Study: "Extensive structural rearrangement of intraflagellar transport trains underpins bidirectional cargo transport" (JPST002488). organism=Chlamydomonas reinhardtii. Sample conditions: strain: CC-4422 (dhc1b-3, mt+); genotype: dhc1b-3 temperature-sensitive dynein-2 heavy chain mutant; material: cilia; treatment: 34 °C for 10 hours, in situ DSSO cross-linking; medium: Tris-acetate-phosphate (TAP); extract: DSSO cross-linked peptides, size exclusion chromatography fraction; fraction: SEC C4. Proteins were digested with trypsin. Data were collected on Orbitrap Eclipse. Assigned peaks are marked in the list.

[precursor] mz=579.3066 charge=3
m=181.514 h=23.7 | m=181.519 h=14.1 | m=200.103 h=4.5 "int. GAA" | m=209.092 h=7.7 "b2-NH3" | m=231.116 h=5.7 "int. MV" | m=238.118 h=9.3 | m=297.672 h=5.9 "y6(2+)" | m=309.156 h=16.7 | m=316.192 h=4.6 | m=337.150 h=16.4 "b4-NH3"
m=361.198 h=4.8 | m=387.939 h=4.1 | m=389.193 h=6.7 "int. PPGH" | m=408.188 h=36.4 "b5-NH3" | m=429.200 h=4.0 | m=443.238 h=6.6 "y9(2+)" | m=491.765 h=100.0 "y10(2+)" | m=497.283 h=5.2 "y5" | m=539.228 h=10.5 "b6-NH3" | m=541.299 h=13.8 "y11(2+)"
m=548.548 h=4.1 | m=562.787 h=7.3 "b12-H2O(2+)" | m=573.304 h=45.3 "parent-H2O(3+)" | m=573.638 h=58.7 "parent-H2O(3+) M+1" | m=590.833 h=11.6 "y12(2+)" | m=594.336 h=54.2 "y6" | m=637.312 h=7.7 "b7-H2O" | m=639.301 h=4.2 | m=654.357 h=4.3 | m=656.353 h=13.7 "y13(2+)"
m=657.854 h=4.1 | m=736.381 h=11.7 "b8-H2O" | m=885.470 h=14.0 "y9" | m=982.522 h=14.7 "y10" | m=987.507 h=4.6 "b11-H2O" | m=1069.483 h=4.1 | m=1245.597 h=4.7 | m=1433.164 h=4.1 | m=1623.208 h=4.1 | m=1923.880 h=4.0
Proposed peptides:
#1 QPGAAMVVPPGHPPPGAR (prob. 90%)
Molecular formula: C77H122N24O20S
Precursor error: -0.5 ppm
Matched intensity: 80%
Backbone bonds with an ion: 7 of 17
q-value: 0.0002
Source protein: Uncharacterized protein (CHLRE_06g275250v5, A0A2K3DNL9)
Protein's organism: Chlamydomonas reinhardtii
Residues the ladder does not order: Q1-A5, P10-H12, P14-R18